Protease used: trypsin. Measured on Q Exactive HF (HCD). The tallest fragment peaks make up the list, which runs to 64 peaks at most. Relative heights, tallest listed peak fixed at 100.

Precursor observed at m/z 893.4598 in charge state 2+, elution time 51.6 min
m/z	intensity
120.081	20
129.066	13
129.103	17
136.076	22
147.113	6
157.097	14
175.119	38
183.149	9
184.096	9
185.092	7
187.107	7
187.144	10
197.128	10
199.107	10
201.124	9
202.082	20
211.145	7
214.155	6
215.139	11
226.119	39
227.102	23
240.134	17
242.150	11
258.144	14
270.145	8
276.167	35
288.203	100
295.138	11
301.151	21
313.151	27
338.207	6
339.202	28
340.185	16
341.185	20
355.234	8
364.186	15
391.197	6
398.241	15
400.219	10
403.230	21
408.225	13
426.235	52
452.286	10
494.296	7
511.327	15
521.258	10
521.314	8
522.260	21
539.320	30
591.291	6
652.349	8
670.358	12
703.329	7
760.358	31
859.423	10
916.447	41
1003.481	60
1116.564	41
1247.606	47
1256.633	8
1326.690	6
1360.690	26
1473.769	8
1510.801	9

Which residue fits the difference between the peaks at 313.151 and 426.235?
A residue mass of 113.084, that of leucine or isoleucine (L/I), matches the observed gap of 113.084.

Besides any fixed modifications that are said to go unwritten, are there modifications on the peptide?
No.

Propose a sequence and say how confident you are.
1. SPQLLMLSGVGNADDLR (confidence 99%)

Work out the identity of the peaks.
157.097 is a2; 175.119 is y1; 185.092 is b2; 201.124 is LS internal; 214.155 is QL-28 internal; 226.119 is PQ internal; 240.134 is LSG-18 internal; 242.150 is QL internal; 258.144 is LSG internal; 288.203 is y2; 295.138 is b3-18; 301.151 is SGVG internal; 313.151 is b3; 339.202 is PQL internal; 355.234 is QLL internal; 398.241 is a4; 403.230 is y3; 408.225 is b4-18; 426.235 is b4; 452.286 is PQLL internal; 511.327 is a5; 521.314 is b5-18; 539.320 is b5; 652.349 is b6-18; 670.358 is b6; 760.358 is y7; 859.423 is y8; 916.447 is y9; 1003.481 is y10; 1116.564 is y11; 1247.606 is y12; 1360.690 is y13; 1473.769 is y14

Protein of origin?
Choline dehydrogenase, mitochondrial (Chdh, Q8BJ64), residues 303 to 319.

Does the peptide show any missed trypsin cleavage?
No missed sites.

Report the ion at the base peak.
m/z 288.203 is labelled y2, which refers to the last 2 residues (LR), charge 1+.